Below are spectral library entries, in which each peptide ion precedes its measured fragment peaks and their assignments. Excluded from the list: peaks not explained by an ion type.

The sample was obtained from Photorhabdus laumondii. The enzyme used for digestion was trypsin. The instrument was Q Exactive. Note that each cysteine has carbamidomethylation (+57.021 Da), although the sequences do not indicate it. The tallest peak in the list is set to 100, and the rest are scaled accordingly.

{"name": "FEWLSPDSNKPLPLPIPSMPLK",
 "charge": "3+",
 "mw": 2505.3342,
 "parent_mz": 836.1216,
 "mass_to_charge": [672.38,882.51,463.20,1302.79,277.12,966.04,922.52,1092.65,357.25,249.12,183.15,272.18,542.26,1022.58,1116.12,211.14,300.17,576.28,1115.62,387.20,816.49,316.13,526.28,663.32,414.16,914.02,201.12,548.29,488.29],
 "rel_int": [100.0,83.0,77.8,76.0,74.9,73.8,73.4,54.8,52.5,52.1,34.4,32.3,29.0,27.6,26.3,24.8,19.5,18.5,17.6,17.1,13.3,12.9,12.3,11.0,9.0,8.7,8.7,8.0,7.8],
 "assignment": ["y(6)","y(8)","b(3)","y(12)","b(2)","y(18)++","y(17)++","y(10)","y(3)","a(2)","PL-CO internal","WL-CO internal","PDSNK internal","y(19)++","y(20)++ isotope","PL internal","WL internal","b(4)","y(20)++","WLS internal","y(15)++","EW internal","PIPSM internal","b(5)","PDSN internal","y(17)-NH3++","LS internal","a(4)","y(4)"]}
Assignment confidence: 0.99

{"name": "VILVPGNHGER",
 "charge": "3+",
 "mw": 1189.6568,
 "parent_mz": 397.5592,
 "mass_to_charge": [383.68,185.17,86.10,766.36,213.16,669.31,375.17,227.18,199.18,175.12,335.16,433.22,110.07,361.18,374.68,498.24,612.28,269.12,155.08,326.24,306.65,592.25,865.43,749.34,326.64,84.05,406.18,249.62,102.06,127.09],
 "rel_int": [100.0,66.8,62.3,37.1,20.8,9.4,7.8,7.6,5.8,5.8,5.6,5.5,4.8,4.7,4.4,3.9,3.3,3.0,2.9,2.8,2.6,1.8,1.8,1.7,1.4,1.4,1.3,1.3,1.1,1.1],
 "assignment": ["y(7)++","a(2)","L/I immonium","y(7)","b(2)","y(6)","y(7)-NH3++","IL internal","IL-CO internal","y(1)","y(6)++","y(8)++","H immonium","y(3)","y(7)-H2O++","y(4)","y(5)","PGN internal","PG internal","b(3)","y(5)++","PGNHGE internal","y(8)","y(7)-NH3","y(6)-NH3++","E-H2O immonium","PGNH internal","y(4)++","E immonium","PG-CO internal"]}
Assignment confidence: 0.99

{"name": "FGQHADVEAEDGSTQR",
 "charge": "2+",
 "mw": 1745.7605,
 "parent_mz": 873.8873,
 "mass_to_charge": [1277.56,707.81,1206.52,548.28,992.43,541.25,865.38,1091.50,863.39,470.22,442.22,656.28,755.35,864.88,763.33,663.31,1199.50,1414.62,800.35,792.35,513.26,884.39,175.12,209.10,762.84,333.16,698.81,727.35,955.42,974.42,1084.46,324.13,771.84,737.33,404.22,791.84,423.20,524.23,638.27,120.08,303.18,394.18,323.15,452.20,453.19,738.32,639.26,205.10,181.11],
 "rel_int": [100.0,96.3,95.8,71.6,66.7,51.5,49.4,45.0,44.3,43.1,38.6,38.6,31.5,30.1,20.6,20.6,20.1,20.0,19.8,19.1,18.7,18.2,16.8,14.4,12.8,11.2,8.7,8.7,8.5,7.4,7.0,6.3,6.0,4.9,4.8,4.6,4.4,4.4,4.1,4.1,3.9,3.9,3.9,3.7,3.5,3.2,3.2,2.0,1.9],
 "assignment": ["y(12)","y(13)++","y(11)","y(5)","y(9)","b(5)","prec-NH3++","y(10)","y(8)","b(4)","a(4)","b(6)","b(7)","prec-H2O++","y(14)-NH3++","y(6)","b(11)","y(13)","y(15)++","y(7)","a(5)","b(8)","y(1)","HA internal","y(14)-H2O++","b(3)","y(13)-H2O++","a(7)","b(9)","y(9)-H2O","b(10)","HAD internal","y(14)++","b(7)-H2O","y(3)","y(15)-NH3++","HADV internal","b(5)-NH3","b(6)-H2O","F immonium","y(2)","GQHA internal","GQH internal","b(4)-H2O","b(4)-NH3","b(7)-NH3","b(6)-NH3","b(2)","HA-CO internal"]}
Assignment confidence: 0.99

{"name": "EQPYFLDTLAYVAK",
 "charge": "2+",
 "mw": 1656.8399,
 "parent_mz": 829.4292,
 "mass_to_charge": [233.13,261.12,1140.63,240.10,993.56,1400.75,258.11,880.48,408.19,700.88,218.15,241.08,765.45,1303.70,480.28,636.30,551.32,136.08,317.22,500.21,337.15,147.11,521.28,120.08,129.10,401.20,230.11,233.16,737.36,283.14,130.09,647.28,355.16,330.17,311.14,261.16],
 "rel_int": [100.0,75.3,61.8,54.5,54.3,53.9,52.2,48.6,39.8,36.9,25.5,22.4,20.9,20.4,19.7,18.6,18.4,16.6,16.1,13.2,13.0,11.1,9.6,7.7,6.9,6.5,6.1,5.7,5.4,5.2,5.1,4.8,4.0,3.3,3.2,3.0],
 "assignment": ["PY-CO internal","PY internal","y(10)","b(2)-H2O","y(9)","y(12)","b(2)","y(8)","PYF internal","y(12)++","y(2)","b(2)-NH3","y(7)","y(11)","y(4)","PYFLD internal","y(5)","Y immonium","y(3)","b(4)-H2O","b(3)-H2O","y(1)","PYFL internal","F immonium","y(1)-H2O","DTLA internal","a(2)","FL-CO internal","PYFLDT internal","YF-CO internal","y(1)-NH3","b(5)-H2O","b(3)","LDT internal","YF internal","FL internal"]}
Assignment confidence: 0.99